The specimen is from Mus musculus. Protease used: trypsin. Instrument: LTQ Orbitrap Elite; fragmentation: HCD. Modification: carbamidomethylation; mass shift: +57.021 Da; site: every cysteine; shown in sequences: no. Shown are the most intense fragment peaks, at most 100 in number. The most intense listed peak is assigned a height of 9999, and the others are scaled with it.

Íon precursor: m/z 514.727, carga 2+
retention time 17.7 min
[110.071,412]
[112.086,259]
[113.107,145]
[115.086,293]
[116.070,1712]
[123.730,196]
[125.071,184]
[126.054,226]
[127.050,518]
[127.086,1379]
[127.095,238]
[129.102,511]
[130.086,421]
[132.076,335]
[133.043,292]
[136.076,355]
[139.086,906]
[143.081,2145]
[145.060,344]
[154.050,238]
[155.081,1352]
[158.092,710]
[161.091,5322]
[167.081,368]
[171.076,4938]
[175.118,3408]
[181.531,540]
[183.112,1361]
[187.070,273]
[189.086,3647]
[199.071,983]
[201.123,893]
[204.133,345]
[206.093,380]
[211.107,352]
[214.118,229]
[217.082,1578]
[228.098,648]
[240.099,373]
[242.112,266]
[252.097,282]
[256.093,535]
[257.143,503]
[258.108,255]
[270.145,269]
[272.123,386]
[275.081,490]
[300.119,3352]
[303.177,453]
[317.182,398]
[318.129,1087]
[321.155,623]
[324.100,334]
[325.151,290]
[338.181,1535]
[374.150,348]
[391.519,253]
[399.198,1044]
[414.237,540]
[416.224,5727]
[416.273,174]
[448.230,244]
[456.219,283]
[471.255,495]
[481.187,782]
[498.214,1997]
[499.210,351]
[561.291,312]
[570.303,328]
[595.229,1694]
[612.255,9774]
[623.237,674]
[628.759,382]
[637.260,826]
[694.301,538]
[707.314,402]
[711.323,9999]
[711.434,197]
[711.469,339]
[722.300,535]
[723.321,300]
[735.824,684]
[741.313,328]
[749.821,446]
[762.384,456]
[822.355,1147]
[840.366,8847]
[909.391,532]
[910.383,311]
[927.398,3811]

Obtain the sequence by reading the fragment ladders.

The precursor is at m/z 514.727, its charge is 2+, and its neutral mass is 1027.439 Da.

From the C-terminus, the y series, with water plus one proton (19.018) as its origin:
y1 175.118: +156.100 = R
y2 338.181: +163.063 = Y
y3 498.214: +160.033 = C(+57.02)
y4 612.255: +114.041 = N
y5 711.323: +99.068 = V
y6 840.366: +129.043 = E
y7 927.398: +87.032 = S
Remaining mass between the last y ion and MH+: 101.05 = T

b-ion ladder, read starting at the N-terminus, from a single proton (1.007):
b2 189.086: +188.079 = a gap, perhaps G + M, or S + T
b3 318.129: +129.043 = E

Record: peptide TSEVNCYR, matched; mass 1027.439 Da, calculated.

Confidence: 99%
Annotation:
175.118 y1
338.181 y2
498.214 y3
612.255 y4
711.323 y5
840.366 y6
927.398 y7
189.086 b2
318.129 b3
158.092 y1-NH3
321.155 y2-NH3
481.187 y3-NH3
595.229 y4-NH3
694.301 y5-NH3
822.355 y6-H2O
909.391 y7-H2O
171.076 b2-H2O
300.119 b3-H2O
161.091 a2
199.071 internal SE-H2O
214.118 internal VN
217.082 internal SE
275.081 internal NC
324.100 internal CY
374.150 internal VNC
112.086 imm(R-NH3)
133.043 imm(C(cam))
136.076 imm(Y)